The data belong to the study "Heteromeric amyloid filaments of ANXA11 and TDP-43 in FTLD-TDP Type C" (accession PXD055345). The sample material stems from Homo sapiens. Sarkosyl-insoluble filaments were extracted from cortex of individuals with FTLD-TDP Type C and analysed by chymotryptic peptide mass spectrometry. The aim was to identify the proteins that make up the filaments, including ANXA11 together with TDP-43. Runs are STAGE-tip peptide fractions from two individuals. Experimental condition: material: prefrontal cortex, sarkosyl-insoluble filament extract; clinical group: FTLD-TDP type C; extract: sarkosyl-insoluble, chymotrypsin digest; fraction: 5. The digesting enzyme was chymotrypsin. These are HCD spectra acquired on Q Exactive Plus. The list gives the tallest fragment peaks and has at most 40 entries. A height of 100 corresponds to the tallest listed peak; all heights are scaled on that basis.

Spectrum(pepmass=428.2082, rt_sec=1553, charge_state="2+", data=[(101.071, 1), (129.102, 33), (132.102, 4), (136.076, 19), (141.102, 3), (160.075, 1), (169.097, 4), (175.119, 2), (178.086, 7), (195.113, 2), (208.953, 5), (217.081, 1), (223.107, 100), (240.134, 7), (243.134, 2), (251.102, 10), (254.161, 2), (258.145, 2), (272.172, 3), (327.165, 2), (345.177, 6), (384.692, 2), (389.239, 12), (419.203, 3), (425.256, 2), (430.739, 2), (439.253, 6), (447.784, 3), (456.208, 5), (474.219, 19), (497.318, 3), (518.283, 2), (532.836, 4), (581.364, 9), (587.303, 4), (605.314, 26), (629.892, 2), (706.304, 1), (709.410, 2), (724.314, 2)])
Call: SYSEKEL, 99%
Formula: C37H58N8O15
Theoretical neutral mass: 854.4022 Da
Backbone bonds with an ion: 5 of 6
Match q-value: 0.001
Protein match: Peroxisomal multifunctional enzyme type 2 (HSD17B4, P51659)
Location: 447-453
Residues whose order the peaks leave open: K5-E6
Matched peaks:
m/z 132.102: y1
m/z 136.076: imm. Y
m/z 217.081: int SE
m/z 223.107: a2
m/z 240.134: int EK-H2O
m/z 243.134: y2-H2O
m/z 251.102: b2
m/z 258.145: int EK
m/z 327.165: int SEK-H2O
m/z 345.177: int SEK
m/z 384.692: y6 2+
m/z 389.239: y3
m/z 419.203: precursor-H2O 2+
m/z 474.219: int SEKE
m/z 518.283: y4
m/z 587.303: y5-H2O
m/z 605.314: y5
m/z 706.304: b6-H2O
m/z 724.314: b6